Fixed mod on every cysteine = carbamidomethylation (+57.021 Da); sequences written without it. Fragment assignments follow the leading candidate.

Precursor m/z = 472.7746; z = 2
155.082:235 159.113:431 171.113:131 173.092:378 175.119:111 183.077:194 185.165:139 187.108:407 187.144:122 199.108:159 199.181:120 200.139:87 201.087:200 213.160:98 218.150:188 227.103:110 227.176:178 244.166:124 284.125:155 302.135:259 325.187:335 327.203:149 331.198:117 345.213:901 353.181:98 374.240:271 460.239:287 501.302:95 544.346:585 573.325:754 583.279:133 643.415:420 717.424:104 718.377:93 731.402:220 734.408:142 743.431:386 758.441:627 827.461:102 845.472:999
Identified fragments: 159.11 a2; 171.11 int GI; 187.11 b2; 200.14 y2-H2O; 218.15 y2; 244.17 y5++; 284.13 b3-H2O; 302.14 b3; 327.20 int VGIG; 374.24 y4; 544.35 y6; 643.42 y7; 758.44 y8; 827.46 y9-H2O; 845.47 y9
Best match: VSDVGIGVAK (confident)
Mods: none
Molecular formula: C41H73N11O14
Error: +0.8 ppm
Share of listed intensity explained: 46%
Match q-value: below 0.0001

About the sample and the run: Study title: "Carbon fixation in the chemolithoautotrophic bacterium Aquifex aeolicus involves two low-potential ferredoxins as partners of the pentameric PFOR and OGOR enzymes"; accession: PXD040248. Organism(s): Aquifex aeolicus. Conditions of this sample: strain: VF5; material: cells; medium: SME mineral medium with thiosulfate under H2/CO2; time: late exponential phase; extract: total protein extract (5% SDS), S-Trap digestion. The enzyme used for digestion was trypsin. Instrument: Q Exactive (fragmentation by HCD).